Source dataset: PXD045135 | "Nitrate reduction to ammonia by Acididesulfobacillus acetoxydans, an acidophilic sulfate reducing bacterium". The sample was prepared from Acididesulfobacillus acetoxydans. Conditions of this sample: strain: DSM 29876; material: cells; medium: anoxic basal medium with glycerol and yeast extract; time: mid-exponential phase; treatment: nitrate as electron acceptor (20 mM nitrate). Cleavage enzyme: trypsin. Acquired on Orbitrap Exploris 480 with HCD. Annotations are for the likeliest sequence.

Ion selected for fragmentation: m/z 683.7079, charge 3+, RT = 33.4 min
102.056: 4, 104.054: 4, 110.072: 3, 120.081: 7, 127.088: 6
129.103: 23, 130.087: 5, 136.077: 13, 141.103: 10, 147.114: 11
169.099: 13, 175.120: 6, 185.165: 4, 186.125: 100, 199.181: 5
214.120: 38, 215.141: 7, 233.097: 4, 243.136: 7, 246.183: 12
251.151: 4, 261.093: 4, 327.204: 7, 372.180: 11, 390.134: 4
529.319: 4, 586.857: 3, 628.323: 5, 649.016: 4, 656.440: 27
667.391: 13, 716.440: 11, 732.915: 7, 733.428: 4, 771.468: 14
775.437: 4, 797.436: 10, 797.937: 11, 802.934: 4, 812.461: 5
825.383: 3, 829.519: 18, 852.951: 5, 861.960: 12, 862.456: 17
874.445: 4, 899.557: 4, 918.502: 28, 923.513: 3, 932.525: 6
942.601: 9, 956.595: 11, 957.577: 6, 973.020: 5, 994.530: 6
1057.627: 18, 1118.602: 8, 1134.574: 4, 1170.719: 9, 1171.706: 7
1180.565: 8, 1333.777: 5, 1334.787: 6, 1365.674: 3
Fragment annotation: y1 = 147.114 | y2 = 246.183 | y6 = 656.440 | y7 = 771.468 | y8 = 899.557 | y9 = 956.595 | y10 = 1057.627 | y10++ = 529.319 | y11 = 1170.719 | y12 = 1333.777 | y12++ = 667.391 | y13++ = 732.915 | y14++ = 797.436 | y15++ = 861.960 | y16++ = 918.502 | b2 = 214.120 | b3 = 327.204 | y1-H2O = 129.103 | y1-NH3 = 130.087 | y15-H2O++ = 852.951 | a2 = 186.125 | internal LT = 215.141 | internal EM-CO = 233.097 | internal LE = 243.136 | internal EM = 261.093 | internal LEE = 372.180 | internal EEM = 390.134 | Imm-E = 102.056 | Imm-M = 104.054 | Imm-Y = 136.077 | y14++ iso1 = 797.937 | y15++ iso1 = 862.456 | y12 iso1 = 1334.787
Best candidate: NVLEEMYLTGKDPSLIVK
Probability: 99%
Formula: C92H153N21O29S
Explained intensity: 71%
Bond coverage: 13 of 17
Source protein: Aspartyl/glutamyl-tRNA(Asn/Gln) amidotransferase subunit B (gatB, A0A8S0WQ50)
Residues: 397-414
Organism: Acididesulfobacillus acetoxydans
Neutral mass: 2048.102 Da